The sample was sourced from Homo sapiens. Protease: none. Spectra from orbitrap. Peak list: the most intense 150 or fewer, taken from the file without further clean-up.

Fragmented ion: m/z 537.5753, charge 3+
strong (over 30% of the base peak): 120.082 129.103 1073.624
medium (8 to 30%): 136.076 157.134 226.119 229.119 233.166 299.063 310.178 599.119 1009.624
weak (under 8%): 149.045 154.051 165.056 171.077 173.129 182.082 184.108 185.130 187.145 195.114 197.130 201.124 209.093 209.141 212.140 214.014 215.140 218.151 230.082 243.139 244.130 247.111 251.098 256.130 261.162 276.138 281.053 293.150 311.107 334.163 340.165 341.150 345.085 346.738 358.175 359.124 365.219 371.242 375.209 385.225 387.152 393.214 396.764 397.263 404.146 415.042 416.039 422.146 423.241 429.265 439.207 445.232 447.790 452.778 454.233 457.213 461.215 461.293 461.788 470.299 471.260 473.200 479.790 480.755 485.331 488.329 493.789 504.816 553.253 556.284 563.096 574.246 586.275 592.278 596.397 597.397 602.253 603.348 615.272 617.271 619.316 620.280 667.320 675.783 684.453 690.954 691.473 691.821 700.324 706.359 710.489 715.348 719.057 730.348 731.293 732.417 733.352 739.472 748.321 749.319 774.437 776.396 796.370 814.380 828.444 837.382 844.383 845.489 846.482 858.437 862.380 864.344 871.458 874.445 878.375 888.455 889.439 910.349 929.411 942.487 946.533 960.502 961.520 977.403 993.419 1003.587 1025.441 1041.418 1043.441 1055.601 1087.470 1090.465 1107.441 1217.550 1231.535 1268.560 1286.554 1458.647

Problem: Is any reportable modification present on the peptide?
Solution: Yes. To report: oxidation on M10.

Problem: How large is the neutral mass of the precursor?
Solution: Subtract 1.00728 from the m/z and multiply the result by 3: 1609.704 Da.

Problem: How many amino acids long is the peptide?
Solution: A total of 12 residues.

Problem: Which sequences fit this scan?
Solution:
1. FLDKNDEEYM[+15.9949]KY (99%)

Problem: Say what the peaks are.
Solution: y(1) +Y = 182.082; y(2) +K = 310.178; y(3) +M[+15.9949] = 457.213; y(4) +Y = 620.280; y(5) +E = 749.319; y(6) +E = 878.375; y(8) +ND = 1107.441; y(10)++ +DK = 675.783; b(2) +FL = 261.162; b(6) = 733.352; y(2)-NH3 = 293.150; y(3)-CH4SO = 393.214; y(8)-CH4SO = 1043.441; y(10)-CH4SO = 1286.554; b(3)-H2O = 358.175; b(4)-NH3++ = 244.130; b(6)-H2O = 715.348; b(7)-H2O = 844.383; a(2) = 233.166; NDE internal = 359.124; LDKN internal = 471.260; DKND internal = 473.200; immonium F = 120.082; immonium Y = 136.076

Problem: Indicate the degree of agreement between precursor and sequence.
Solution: We calculate m/z 537.5730, so the error is +4.4 ppm.

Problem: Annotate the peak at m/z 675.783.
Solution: Peak at m/z 675.783, assigned y(10)++: the last 10 residues (DKNDEEYMKY), charge 2+.

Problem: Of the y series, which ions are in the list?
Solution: y1, y2, y3, y4, y5, y6, y8 and y10.